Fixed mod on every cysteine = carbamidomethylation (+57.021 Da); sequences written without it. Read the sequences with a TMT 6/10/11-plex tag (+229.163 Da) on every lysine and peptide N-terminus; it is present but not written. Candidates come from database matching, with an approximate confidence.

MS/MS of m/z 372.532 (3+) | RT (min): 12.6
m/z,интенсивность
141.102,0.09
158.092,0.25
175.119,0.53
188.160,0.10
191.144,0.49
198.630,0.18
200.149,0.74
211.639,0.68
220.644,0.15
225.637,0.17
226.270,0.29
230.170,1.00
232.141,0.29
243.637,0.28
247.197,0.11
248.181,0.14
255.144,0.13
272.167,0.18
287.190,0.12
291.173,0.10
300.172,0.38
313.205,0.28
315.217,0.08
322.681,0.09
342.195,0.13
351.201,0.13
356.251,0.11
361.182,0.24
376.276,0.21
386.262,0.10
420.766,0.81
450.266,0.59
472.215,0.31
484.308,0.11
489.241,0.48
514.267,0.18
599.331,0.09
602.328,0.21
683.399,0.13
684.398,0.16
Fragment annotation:
175.119  y1 +R
232.141  y2 +G
361.182  y3 +E
489.241  y4 +Q
602.328  y5 +L
514.267  b2 +M[Oxidation]H
158.092  y1-NH3
472.215  y4-NH3
450.266  b2-CH4SO
351.201  parent-CH4SO^3
230.170  tag ion
Suggested sequence: M[Oxidation]HLQEGR
Confidence: 0.99
Explained intensity: 39%; Protein: Formin-binding protein 1-like (FNBP1L, Q5T0N5); Residues: 114-120; Protein's organism: Homo sapiens; Neutral mass: 1114.574 Da; Residues whose order the peaks leave open: M1-H2

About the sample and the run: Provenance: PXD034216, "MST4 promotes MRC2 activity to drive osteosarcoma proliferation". Sampled organism(s): Homo sapiens. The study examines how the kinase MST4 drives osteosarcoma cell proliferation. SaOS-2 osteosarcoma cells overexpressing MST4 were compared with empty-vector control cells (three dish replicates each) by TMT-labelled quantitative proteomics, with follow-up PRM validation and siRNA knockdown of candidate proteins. The sample: strain: SaOS-2; material: osteosarcoma cells; tmt mix: MST4 overexpression and empty vector control, three replicates each. Proteins were cut into peptides with trypsin. Tandem mass spectra were obtained on Orbitrap Fusion by means of HCD fragmentation.